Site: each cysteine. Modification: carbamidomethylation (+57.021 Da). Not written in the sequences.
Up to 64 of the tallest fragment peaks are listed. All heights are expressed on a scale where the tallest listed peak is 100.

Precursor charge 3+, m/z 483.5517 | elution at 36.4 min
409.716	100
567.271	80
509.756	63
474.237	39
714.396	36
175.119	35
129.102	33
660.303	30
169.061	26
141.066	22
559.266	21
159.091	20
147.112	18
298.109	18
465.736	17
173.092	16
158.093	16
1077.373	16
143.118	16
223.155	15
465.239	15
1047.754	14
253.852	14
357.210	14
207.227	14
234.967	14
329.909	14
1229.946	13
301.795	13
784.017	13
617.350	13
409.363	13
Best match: EGEDAEWRETAR, probability 99%
PTMs: none | Molecular formula: C59H89N19O24 | Mass error: +0.3 ppm | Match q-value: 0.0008 | Source protein: Sodium-driven chloride bicarbonate exchanger (Slc4a10, Q5DTL9) | Position in protein: 128-139 | Taxon: Mus musculus | Order not shown by the fragments: G2-E3, W7-A11
Matched peaks: {"y6++": 409.716, "y9++": 567.271, "y8++": 509.756, "y7++": 474.237, "y1": 175.119, "y11++": 660.303, "b2-H2O": 169.061, "imm(W)": 159.091, "int TA": 173.092, "y1-NH3": 158.093}

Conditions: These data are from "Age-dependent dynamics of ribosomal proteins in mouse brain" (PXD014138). In terms of species, the sample is from Mus musculus. Conditions of this sample: strain: CD-1 IGS. The proteins underwent trypsin digestion. MS instrument: Orbitrap Fusion.